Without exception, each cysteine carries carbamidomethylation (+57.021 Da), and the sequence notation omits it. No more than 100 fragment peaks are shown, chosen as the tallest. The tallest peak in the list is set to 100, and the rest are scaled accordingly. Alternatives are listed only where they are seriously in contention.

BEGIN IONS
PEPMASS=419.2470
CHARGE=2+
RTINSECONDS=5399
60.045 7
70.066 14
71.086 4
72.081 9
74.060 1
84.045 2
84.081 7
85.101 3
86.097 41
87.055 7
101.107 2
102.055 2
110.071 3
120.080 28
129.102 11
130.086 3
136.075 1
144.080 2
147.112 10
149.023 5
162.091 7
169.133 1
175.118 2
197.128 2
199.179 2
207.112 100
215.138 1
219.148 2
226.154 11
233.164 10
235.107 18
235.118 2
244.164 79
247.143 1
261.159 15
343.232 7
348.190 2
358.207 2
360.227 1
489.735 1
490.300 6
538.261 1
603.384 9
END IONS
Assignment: SFLFVPK
Confidence: 0.99
Not ruled out: none found
Modified residues: none; Elemental formula: C43H64N8O9; Cleavages seen: 5 of 6; Protein: Xaa-Pro dipeptidase (PEPD, A0A671XC45); Neutral mass: 836.479 Da; Order not fixed by the main ion series: S1-F2
Peak assignments: 147.112 is y1, 244.164 is y2, 343.232 is y3, 490.300 is y4, 603.384 is y5, 235.107 is b2, 348.190 is b3, 129.102 is y1-H2O, 130.086 is y1-NH3, 226.154 is y2-H2O, 60.045 is a1, 207.112 is a2, 169.133 is internal VP-CO, 197.128 is internal VP, 219.148 is internal FV-CO, 233.164 is internal FL-CO, 247.143 is internal FV, 261.159 is internal FL, 360.227 is internal LFV, 70.066 is imm. P, 72.081 is imm. V, 84.081 is imm. K-NH3, 86.097 is imm. L/I, 101.107 is imm. K, 120.080 is imm. F

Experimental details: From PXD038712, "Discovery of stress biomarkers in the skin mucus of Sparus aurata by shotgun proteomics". organism=Sparus aurata. The sample: material: skin mucus; treatment: hypoxia. The digesting enzyme was trypsin. Instrument for these spectra: Q Exactive.